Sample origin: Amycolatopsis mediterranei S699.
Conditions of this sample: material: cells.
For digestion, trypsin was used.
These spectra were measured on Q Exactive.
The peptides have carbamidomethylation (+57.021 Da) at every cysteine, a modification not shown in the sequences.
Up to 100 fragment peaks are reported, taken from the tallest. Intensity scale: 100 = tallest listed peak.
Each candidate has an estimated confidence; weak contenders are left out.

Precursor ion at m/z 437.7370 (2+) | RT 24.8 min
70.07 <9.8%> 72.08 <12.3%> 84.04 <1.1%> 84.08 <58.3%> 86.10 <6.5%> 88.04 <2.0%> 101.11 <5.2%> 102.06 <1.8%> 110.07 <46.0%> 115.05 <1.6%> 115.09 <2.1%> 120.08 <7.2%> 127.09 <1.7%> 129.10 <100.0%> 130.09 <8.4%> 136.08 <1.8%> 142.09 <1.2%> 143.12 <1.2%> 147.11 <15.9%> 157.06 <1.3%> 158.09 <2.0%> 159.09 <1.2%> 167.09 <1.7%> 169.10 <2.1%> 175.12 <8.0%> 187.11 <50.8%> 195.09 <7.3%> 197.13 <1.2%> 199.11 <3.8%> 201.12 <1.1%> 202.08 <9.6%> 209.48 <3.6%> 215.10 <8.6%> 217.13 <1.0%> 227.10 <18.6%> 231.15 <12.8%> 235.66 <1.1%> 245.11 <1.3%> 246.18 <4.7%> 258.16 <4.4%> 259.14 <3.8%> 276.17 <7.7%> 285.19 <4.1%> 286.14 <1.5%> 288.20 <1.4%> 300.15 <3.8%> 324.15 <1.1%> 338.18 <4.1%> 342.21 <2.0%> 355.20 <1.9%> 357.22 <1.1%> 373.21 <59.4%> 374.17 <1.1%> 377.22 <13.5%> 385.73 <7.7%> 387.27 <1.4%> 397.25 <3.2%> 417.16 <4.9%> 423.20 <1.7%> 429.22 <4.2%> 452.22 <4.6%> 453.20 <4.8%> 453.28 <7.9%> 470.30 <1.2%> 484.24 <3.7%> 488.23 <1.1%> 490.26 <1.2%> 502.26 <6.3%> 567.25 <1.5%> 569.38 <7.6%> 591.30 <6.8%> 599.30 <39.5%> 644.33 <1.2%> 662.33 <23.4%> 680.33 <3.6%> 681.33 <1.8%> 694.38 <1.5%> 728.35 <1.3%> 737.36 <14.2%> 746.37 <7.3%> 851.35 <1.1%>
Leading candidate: KFPEPEK (highly likely, 95%)
Mods: none
Formula: C41H63N9O12
Theoretical neutral mass: 873.4596 Da
Error: -0.2 ppm
Share of listed intensity explained: 50%
Bond coverage: 4 of 6
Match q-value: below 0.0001
Organism: Amycolatopsis mediterranei
Measured neutral mass: 873.459 Da
Order taken from the database: P3-E4, P5-E6
Peaks accounted for:
mz,ion
129.10,y1-H2O
373.21,y3
84.08,immonium K-NH3
599.30,y5
147.11,y1
70.07,immonium P
130.09,y1-NH3
276.17,b2
746.37,y6
120.08,immonium F
502.26,b4
101.11,a1
258.16,b2-H2O
429.22,p-NH3²⁺
259.14,b2-NH3
300.15,y5²⁺
484.24,y4-H2O
355.20,y3-H2O
102.06,immonium E
728.35,b6
84.04,immonium E-H2O
324.15,PEP internal
Probable co-eluting peptide: HGLDNYR (2+, m/z 437.71): y1 175.12, b2 195.09, y2 338.18, b4 423.20, y3 452.22, y4 567.25, y5 680.33, y6 737.36